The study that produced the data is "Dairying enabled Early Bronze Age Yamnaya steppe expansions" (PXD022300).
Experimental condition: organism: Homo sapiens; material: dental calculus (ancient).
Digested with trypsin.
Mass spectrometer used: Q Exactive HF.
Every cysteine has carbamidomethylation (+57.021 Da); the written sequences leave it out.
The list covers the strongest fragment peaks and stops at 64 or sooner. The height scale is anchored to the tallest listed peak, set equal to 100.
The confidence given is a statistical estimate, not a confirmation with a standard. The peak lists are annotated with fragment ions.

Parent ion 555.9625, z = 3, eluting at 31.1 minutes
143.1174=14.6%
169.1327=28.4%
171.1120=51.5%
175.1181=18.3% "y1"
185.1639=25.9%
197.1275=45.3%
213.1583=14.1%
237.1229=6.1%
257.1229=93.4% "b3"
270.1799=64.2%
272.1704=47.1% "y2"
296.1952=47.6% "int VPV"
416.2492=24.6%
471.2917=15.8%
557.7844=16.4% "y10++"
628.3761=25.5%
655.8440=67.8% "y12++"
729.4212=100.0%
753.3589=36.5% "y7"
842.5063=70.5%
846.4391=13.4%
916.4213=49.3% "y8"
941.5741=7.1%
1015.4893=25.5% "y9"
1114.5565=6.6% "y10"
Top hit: AGQVPVVVYGHGTEPR (confident, 99%)
Modified residues: none; Elemental formula: C74H116N22O22; Precursor error: +1.3 ppm; Explained intensity: 45%; Cleavages seen: 8 of 15; Order not shown by the fragments: A1-Q3, P5-V6, G10-E14